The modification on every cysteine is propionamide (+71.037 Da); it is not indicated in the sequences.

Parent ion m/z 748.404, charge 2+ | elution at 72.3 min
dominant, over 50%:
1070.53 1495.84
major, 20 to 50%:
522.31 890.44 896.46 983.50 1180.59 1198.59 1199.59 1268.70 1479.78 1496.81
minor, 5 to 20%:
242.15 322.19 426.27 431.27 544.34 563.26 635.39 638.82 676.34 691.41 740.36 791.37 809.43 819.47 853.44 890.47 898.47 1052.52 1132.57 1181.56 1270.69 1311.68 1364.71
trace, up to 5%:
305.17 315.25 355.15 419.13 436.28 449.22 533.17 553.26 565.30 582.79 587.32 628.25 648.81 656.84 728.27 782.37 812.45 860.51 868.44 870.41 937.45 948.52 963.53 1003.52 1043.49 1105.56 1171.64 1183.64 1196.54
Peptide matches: {"LALQSSSCLSLFR": "secure, 99%"}
Species: Homo sapiens
Neutral mass: 1494.793 Da
Peak annotations: 522.31 = y4 | 635.39 = y5 | 809.43 = y6 | 896.46 = y7 | 983.50 = y8 | 1070.53 = y9 | 1198.59 = y10 | 1311.68 = y11 | 426.27 = b4 | 305.17 = y2-NH3 | 1052.52 = y9-H2O | 1180.59 = y10-H2O | 1181.56 = y10-NH3 | 1364.71 = y12-H2O | 1199.59 = y10 iso1

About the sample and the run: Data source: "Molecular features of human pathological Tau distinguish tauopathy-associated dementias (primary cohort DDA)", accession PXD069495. The sample was sourced from Homo sapiens. Recorded for this sample: material: cerebral cortex; clinical group: chronic traumatic encephalopathy; extract: sarkosyl-insoluble fraction. The sample was digested using trypsin. The experiment used timsTOF Pro as its mass spectrometer.